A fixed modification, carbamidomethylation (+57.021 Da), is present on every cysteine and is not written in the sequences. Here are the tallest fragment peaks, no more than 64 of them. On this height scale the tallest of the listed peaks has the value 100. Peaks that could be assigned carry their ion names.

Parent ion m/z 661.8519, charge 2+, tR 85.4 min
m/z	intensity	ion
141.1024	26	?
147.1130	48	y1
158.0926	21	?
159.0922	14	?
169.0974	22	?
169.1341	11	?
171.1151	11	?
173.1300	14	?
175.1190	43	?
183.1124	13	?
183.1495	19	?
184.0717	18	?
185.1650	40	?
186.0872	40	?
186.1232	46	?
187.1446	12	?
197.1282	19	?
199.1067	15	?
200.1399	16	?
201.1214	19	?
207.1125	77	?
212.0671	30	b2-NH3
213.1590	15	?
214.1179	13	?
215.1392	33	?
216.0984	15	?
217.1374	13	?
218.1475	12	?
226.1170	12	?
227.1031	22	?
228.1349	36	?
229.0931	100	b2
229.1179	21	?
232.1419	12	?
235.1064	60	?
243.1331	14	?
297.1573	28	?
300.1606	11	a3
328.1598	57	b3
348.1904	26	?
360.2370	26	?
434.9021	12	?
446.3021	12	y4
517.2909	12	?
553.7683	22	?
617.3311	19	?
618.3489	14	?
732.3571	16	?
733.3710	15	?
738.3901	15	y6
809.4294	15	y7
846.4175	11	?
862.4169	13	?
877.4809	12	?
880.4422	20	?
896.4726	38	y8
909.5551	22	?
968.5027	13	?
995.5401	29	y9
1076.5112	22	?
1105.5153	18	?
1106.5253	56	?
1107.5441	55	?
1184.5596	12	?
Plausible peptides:
* NNVVSAYESLVK (confidence 99%)
Modifications: none | Chemical formula: C58H95N15O20 | Monoisotopic mass: 1321.6878 Da | Intensity explained: 23% | Bond coverage: 7 of 11 | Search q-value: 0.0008

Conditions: The sample is from Cupriavidus metallidurans CH34. Recorded for this sample: medium: Tris-buffered mineral salt medium with sodium gluconate. Enzyme: trypsin. Fragmentation was carried out by HCD, with Orbitrap Exploris 480 as the instrument.